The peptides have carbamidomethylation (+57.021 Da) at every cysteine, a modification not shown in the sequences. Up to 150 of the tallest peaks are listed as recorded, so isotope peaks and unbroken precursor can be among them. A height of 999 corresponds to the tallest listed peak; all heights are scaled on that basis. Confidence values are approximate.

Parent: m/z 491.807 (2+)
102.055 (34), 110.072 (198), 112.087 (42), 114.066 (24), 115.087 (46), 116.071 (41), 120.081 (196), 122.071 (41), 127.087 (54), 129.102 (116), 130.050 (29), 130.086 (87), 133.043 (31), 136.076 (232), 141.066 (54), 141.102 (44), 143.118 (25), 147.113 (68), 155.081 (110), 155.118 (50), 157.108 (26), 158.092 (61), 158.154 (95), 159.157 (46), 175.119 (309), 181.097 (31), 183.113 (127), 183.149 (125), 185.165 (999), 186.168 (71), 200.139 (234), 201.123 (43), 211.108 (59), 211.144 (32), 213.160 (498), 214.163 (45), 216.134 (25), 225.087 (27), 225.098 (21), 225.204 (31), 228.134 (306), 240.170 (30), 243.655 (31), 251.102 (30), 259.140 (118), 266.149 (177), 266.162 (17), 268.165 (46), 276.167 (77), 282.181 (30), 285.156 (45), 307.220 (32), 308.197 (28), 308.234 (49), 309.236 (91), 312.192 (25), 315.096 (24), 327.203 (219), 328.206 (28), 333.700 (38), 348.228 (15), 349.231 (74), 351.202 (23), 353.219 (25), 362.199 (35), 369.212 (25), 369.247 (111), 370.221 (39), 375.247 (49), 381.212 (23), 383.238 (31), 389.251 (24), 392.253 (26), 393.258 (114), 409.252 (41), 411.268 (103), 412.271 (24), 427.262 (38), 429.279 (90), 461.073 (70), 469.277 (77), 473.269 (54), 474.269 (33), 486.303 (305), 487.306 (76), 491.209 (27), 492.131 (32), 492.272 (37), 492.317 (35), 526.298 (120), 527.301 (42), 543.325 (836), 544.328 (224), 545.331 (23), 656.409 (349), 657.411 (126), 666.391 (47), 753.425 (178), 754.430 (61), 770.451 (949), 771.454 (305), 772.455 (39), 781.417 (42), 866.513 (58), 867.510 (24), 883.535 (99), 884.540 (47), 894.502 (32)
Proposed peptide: VLNLGPITR
Estimated probability: 99%
Elemental formula: C44H79N13O12 | Calculated monoisotopic mass: 981.5971 Da | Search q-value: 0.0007 | Protein match: Uromodulin (Umod, P27590) | Location: 601-609 | Organism: Rattus norvegicus | Residues the ladder does not order: none
Fragment annotation: 112.087 immonium R-NH3 | 127.087 int(GP-CO) | 155.081 int(GP) | 157.108 y1-H2O+ | 158.092 y1-NH3+ | 175.119 y1+ | 183.149 int(PI-CO) | 185.165 a2+ | 186.168 a2+ M+1 | 200.139 int(LN-CO) | 211.144 int(PI) | 213.160 b2+ | 214.163 b2+ M+1 | 228.134 int(LN) | 243.655 y4++ | 259.140 y2-NH3+ | 268.165 int(LGP) | 276.167 y2+ | 285.156 int(NLG) | 312.192 int(PIT) | 327.203 b3+ | 328.206 b3+ M+1 | 369.212 int(GPIT) | 389.251 y3+ | 469.277 y4-NH3+ | 486.303 y4+ | 487.306 y4+ M+1 | 526.298 y5-NH3+ | 527.301 y5-NH3+ M+1 | 543.325 y5+ | 544.328 y5+ M+1 | 545.331 y5+ M+2 | 656.409 y6+ | 657.411 y6+ M+1 | 753.425 y7-NH3+ | 754.430 y7-NH3+ M+1 | 770.451 y7+ | 771.454 y7+ M+1 | 772.455 y7+ M+2 | 866.513 y8-NH3+ | 867.510 y8-NH3+ M+1 | 883.535 y8+ | 884.540 y8+ M+1

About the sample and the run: organism=Rattus norvegicus. Sample details: method: nanoLC-MS/MS, data-dependent acquisition, label-free. Proteins were digested with trypsin.